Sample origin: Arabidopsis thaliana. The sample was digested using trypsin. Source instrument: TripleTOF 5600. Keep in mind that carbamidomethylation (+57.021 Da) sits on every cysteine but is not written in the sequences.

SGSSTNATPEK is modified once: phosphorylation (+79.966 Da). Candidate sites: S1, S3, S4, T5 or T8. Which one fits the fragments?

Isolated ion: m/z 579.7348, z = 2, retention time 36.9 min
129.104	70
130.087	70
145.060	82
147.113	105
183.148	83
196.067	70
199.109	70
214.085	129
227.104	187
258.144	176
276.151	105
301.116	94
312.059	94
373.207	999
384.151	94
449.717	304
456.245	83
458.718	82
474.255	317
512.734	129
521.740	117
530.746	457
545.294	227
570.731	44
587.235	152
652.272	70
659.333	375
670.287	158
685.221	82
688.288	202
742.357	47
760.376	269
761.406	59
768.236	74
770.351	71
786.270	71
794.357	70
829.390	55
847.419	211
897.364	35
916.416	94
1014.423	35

The assignment to S3 agrees with b(3) at 312.059 and y(8) at 847.419, while the assignment to S4 does not. Putting the modification on S3 matches b(2) at 145.060 and y(9) at 1014.423; putting it on S1 does not. Agreement with b(3) at 312.059, y(7) at 760.376 and y(8) at 847.419 is found for S3 but not for T5. The modification is on S3: SGS[+79.9663]STNATPEK.

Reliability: 95%
Peak annotations: 129.104 y(1)-H2O, 130.087 y(1)-NH3, 145.060 b(2), 147.113 y(1), 199.109 internal TP, 214.085 b(3)-H3PO4, 227.104 internal PE, 258.144 y(2)-H2O, 276.151 y(2), 301.116 b(4)-H3PO4, 312.059 b(3), 373.207 y(3), 456.245 y(4)-H2O, 458.718 y(9)-H3PO4 2+, 474.255 y(4), 530.746 parent-H3PO4 2+, 545.294 y(5), 570.731 parent-H2O 2+, 587.235 b(7)-H3PO4, 659.333 y(6), 685.221 b(7), 688.288 b(8)-H3PO4, 760.376 y(7), 786.270 b(8), 829.390 y(8)-H2O, 847.419 y(8), 1014.423 y(9)